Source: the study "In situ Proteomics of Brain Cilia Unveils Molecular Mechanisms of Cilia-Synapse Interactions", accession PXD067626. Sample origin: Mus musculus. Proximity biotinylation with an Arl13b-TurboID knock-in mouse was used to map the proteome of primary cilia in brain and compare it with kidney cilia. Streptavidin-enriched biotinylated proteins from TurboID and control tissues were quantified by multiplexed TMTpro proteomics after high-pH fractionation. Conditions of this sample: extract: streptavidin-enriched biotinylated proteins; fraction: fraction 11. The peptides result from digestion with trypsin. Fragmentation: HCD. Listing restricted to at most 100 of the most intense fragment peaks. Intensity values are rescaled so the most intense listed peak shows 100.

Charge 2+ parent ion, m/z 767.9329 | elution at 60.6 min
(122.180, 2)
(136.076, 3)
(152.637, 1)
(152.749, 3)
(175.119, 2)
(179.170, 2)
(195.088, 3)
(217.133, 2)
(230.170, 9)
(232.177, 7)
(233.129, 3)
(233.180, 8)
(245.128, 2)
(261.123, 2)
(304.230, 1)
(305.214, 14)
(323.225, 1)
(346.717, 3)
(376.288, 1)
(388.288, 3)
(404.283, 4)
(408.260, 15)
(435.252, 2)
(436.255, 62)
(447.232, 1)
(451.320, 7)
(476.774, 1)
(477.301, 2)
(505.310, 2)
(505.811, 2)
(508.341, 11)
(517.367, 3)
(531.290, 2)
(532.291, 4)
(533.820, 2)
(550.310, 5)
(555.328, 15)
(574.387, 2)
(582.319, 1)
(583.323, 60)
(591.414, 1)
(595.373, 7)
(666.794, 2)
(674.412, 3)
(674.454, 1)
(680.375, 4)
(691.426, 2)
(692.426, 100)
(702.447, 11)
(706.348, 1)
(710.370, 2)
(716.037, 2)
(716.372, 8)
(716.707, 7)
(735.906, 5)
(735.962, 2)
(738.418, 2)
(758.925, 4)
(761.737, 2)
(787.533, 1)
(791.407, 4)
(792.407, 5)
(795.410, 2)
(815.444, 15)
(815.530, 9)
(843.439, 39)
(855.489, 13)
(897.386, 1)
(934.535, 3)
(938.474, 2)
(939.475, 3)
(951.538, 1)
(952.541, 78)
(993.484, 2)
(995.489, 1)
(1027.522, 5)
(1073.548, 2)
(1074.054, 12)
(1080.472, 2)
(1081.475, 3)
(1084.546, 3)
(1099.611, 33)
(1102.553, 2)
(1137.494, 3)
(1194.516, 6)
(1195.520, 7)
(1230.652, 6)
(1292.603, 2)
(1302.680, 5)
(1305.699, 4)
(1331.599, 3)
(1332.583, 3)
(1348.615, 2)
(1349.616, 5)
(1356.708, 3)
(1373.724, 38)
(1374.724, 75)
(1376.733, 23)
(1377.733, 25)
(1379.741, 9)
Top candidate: [TMTpro]-MFPYPSGK[TMTpro] (prob. 99%)
Mods: a TMTpro tag on the N-terminus and a TMTpro tag on K8 | Elemental formula: C60[13C]14H113N11[15N]4O17S | Monoisotopic mass: 1533.8511 Da | Share of listed intensity explained: 57% | Backbone bonds with an ion: 7 of 7 | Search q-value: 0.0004 | Protein match: Probable leucine--tRNA ligase, mitochondrial (Lars2, Q8VDC0) | Residues: 88-95 | Peptide ends: one end was not made by the enzyme | Order not fixed by the main ion series: none
Fragment annotation: 136.076 is Imm-Y, 217.133 is FP-CO internal, 233.129 is PY-CO internal, 245.128 is FP internal, 261.123 is PY internal, 305.214 is cleaved tag, 346.717 is y(4) 2+, 408.260 is a(1), 436.255 is b(1), 451.320 is y(1), 476.774 is y(6) 2+, 508.341 is y(2), 550.310 is y(7) 2+, 555.328 is a(2), 583.323 is b(2), 595.373 is y(3), 674.412 is y(4)-H2O, 680.375 is b(3), 692.426 is y(4), 758.925 is p-H2O 2+, 815.444 is a(4), 843.439 is b(4), 855.489 is y(5), 934.535 is y(6)-H2O, 952.541 is y(6), 1027.522 is b(6), 1084.546 is b(7), 1099.611 is y(7)